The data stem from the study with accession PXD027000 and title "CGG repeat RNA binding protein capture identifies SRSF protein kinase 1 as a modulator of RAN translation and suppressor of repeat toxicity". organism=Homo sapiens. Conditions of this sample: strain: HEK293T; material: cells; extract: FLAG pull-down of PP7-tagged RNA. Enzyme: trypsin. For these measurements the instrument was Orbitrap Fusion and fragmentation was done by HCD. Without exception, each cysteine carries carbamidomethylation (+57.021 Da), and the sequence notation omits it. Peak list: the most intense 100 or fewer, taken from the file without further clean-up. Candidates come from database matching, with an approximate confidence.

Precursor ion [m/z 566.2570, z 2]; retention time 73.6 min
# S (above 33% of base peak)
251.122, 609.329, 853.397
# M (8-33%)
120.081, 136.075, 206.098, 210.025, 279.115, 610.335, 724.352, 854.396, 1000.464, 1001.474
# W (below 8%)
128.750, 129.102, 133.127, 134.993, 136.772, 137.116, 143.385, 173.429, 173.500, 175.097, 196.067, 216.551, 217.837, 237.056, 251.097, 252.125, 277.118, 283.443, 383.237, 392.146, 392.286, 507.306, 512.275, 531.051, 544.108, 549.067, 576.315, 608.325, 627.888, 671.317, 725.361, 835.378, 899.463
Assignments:
y3 383.24
y4 512.28
y5 609.33
y6 724.35
y7 853.40
y8 1000.46
b2 279.12
a2 251.12
FE internal 277.12
FED internal 392.15
imm. F 120.08
a2 iso1 252.13
y5 iso1 610.34
y6 iso1 725.36
y7 iso1 854.40
y8 iso1 1001.47
Best candidate: MFEDPETTR[+6.0201]
Probability correct: 99%
Other contenders: none close
Modifications: a heavy SILAC label on R9; Calculated mass: 1130.5010 Da; Bonds covered: 6 of 8; Species: Homo sapiens; Neutral mass: 1130.499 Da; Order not fixed by the main ion series: T7-R9